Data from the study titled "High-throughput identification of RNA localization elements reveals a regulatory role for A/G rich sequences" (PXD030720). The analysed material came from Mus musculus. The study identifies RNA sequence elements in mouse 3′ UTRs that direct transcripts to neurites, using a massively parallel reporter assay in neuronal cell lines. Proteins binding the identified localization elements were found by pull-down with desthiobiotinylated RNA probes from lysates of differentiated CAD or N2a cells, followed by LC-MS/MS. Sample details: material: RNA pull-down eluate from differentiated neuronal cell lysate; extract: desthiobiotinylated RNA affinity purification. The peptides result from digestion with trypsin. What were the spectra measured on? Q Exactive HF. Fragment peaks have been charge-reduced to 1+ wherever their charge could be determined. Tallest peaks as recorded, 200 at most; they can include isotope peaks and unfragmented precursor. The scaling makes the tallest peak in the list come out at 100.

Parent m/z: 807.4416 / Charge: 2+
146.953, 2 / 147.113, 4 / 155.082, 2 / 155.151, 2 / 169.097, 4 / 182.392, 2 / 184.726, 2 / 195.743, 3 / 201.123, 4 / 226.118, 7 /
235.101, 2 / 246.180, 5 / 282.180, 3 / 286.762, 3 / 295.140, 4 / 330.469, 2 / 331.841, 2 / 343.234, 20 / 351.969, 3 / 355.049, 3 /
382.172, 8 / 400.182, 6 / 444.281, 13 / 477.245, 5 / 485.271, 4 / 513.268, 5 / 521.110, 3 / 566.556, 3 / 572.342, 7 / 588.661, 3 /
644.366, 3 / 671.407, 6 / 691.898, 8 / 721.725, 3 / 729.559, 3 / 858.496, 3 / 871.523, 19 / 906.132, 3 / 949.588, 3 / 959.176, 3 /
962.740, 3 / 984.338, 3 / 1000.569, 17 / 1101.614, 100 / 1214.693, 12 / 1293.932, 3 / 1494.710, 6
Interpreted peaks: 147.113 [y1], 246.180 [y2], 343.234 [y3], 444.281 [y4], 572.342 [y5], 671.407 [y6], 871.523 [y8], 1000.569 [y9], 1101.614 [y10], 1214.693 [y11], 691.898 [y13^2], 400.182 [b5], 513.268 [b6], 382.172 [b5-H2O], 485.271 [a6], 155.082 [internal-GP], 169.097 [internal-PA], 201.123 [internal-SL], 226.118 [internal-GPA], 282.180 [internal-PAL]
Peptide candidates:
  SSGPALTESLVQTPVK	99%
Elemental formula: C70H120N18O25
Bond coverage: 11 of 15
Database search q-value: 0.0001
Source protein: Cyclin-dependent kinase 12 (Cdk12, Q14AX6)
Position in protein: 1353-1368
Observed mass: 1612.869 Da